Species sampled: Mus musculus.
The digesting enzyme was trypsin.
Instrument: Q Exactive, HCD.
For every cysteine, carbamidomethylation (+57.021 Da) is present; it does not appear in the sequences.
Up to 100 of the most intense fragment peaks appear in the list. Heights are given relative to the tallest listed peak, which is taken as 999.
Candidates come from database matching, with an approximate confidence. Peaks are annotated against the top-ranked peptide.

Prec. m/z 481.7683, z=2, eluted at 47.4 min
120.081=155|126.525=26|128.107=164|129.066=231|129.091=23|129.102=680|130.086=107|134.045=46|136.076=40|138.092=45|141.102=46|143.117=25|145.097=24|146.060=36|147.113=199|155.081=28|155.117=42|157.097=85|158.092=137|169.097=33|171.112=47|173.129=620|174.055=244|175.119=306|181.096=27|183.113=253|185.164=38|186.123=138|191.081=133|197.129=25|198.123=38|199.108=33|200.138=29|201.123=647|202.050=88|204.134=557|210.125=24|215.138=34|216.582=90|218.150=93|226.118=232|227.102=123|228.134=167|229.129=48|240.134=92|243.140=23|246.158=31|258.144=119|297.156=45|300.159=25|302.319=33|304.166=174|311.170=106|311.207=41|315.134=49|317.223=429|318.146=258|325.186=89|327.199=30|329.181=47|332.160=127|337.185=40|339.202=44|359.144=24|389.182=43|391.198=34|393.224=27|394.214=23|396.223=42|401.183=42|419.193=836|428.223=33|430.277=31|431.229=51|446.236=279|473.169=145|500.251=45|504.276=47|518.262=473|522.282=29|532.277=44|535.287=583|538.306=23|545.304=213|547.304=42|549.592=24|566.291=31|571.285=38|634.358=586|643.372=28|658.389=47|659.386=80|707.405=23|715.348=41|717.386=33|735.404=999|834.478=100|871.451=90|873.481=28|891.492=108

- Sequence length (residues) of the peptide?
  9 amino acid residues.

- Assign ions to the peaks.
  y1 = 147.113, y2 = 204.134, y3 = 317.223, y4 = 535.287, y5 = 634.358, y6 = 735.404, y7 = 834.478, y8 = 891.492, b2 = 129.066, b3 = 228.134, b4 = 329.181, y1-H2O = 129.102, y1-NH3 = 130.086, y2-H2O = 186.123, y4-NH3 = 518.262, y6-H2O = 717.386, y8-H2O = 873.481, b3-H2O = 210.125, b4-H2O = 311.170, a3 = 200.138, internal GVT-H2O = 240.134, internal GVT = 258.144, internal W(+31.99)LG = 389.182, internal TVW(+31.99)-H2O = 401.183, internal TVW(+31.99) = 419.193, internal VW(+31.99)L = 431.229, internal TVW(+31.99)L = 532.277

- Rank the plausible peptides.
  AGVTVW(+31.99)LGK
ID confidence: very likely, 90%
Other candidates: none found

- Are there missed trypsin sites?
  Count: 0.

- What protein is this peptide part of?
  Mucin-2 (Fcgbp, E9Q9C6), residues 2522 to 2530; number of other genes with the same peptide: 1.

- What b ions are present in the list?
  b2, b3 and b4.